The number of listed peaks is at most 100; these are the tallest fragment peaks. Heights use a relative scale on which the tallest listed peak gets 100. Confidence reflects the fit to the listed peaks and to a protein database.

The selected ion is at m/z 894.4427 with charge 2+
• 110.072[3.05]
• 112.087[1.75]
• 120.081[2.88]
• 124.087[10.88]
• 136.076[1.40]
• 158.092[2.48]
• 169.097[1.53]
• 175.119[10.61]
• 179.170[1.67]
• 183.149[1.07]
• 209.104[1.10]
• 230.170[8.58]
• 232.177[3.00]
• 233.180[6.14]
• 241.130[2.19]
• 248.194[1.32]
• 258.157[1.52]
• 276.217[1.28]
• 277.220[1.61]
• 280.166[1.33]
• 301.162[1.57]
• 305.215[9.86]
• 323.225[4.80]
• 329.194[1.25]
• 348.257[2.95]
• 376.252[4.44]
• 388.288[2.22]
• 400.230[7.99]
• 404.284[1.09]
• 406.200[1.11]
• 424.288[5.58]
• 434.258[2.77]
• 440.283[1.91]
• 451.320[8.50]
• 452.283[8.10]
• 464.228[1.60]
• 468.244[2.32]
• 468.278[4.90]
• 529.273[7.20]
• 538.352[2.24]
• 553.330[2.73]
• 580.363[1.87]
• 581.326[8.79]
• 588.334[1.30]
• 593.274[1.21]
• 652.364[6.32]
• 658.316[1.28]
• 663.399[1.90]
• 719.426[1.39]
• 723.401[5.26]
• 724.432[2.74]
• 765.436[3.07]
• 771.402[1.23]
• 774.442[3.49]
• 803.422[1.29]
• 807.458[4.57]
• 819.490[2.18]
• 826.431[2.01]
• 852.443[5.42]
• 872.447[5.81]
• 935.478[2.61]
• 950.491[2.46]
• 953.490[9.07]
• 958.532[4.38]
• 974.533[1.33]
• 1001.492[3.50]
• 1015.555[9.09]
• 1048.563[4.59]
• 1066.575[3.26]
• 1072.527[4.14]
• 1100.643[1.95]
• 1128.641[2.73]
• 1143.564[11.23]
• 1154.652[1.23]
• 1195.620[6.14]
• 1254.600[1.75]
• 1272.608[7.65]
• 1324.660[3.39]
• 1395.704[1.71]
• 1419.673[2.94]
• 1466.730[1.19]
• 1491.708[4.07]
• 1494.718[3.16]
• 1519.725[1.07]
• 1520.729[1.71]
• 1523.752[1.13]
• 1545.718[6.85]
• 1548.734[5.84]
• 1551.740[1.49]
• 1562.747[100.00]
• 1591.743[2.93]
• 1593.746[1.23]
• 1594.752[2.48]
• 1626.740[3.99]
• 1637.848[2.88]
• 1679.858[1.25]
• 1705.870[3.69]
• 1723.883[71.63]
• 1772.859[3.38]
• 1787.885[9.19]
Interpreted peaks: 175.119 is y1 +R, 464.228 is y4 +AAM(+15.99), 593.274 is y5 +E, 452.283 is b1 +(+304.21)-F, 581.326 is b2 +E, 652.364 is b3 +A, 723.401 is b4 +A, 852.443 is b5 +E, 953.490 is b6 +T, 1066.575 is b7 +L, 1195.620 is b8 +E, 1324.660 is b9 +E, 1395.704 is b10 +A, 1466.730 is b11 +A, 158.092 is y1-NH3, 258.157 is y2-CH4SO, 329.194 is y3-CH4SO, 400.230 is y4-CH4SO, 529.273 is y5-CH4SO, 658.316 is y6-CH4SO, 771.402 is y7-CH4SO, 872.447 is y8-CH4SO, 1001.492 is y9-CH4SO, 1072.527 is y10-CH4SO, 1143.564 is y11-CH4SO, 1272.608 is y12-CH4SO, 935.478 is b6-H2O, 1048.563 is b7-H2O, 424.288 is a1, 553.330 is a2, 1787.885 is prec, 112.087 is imm(R-NH3), 120.081 is imm(F), 305.215 is tag ion
Possible peptides:
* (+304.21)-FEAAETLEEAAM(+15.99)R (high, 99%)
Molecular formula: C70[13C]7H123N17[15N]2O27S | Calculated monoisotopic mass: 1786.8732 Da | Error: -1.3 ppm | Cleavages seen: 12 of 12 | Taxon: Python bivittatus | Measured neutral mass: 1786.871 Da

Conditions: The biological material was derived from Python bivittatus. Conditions of this sample: material: heart ventricle tissue; mixed: pooled feeding timepoints (TMT multiplex). The digestion used trypsin. These spectra were measured on Q Exactive HF-X. Processing: isotope clusters collapsed and converted to charge 1; other peaks left as measured.